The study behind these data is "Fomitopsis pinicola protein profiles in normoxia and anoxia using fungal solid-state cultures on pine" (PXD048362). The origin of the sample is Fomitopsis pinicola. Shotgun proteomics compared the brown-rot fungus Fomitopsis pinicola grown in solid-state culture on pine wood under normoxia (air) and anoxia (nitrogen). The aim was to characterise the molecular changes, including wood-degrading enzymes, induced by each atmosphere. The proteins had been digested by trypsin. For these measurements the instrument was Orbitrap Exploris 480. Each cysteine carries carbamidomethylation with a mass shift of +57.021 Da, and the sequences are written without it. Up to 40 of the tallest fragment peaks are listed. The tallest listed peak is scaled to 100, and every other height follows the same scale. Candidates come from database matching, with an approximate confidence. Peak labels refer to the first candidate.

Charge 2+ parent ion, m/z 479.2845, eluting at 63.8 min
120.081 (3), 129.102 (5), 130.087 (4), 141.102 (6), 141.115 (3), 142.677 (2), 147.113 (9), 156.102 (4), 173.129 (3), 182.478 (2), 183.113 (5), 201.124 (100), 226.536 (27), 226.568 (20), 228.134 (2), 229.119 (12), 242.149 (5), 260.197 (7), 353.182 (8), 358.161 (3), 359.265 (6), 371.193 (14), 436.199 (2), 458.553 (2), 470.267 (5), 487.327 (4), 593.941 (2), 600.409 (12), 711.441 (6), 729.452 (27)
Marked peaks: y1-H2O = 129.102, y1-NH3 = 130.087, y1 = 147.113, a2 = 201.124, QV internal = 228.134, b2 = 229.119, LQ internal = 242.149, y2 = 260.197, ELQ-H2O internal = 353.182, b3 = 358.161, y3 = 359.265, ELQ internal = 371.193, y4 = 487.327, y5 = 600.409, y6-H2O = 711.441, y6 = 729.452
Leading candidate: DIELQVLK [more likely than not, 75%]; or DIEIQVLK [less likely, 25%]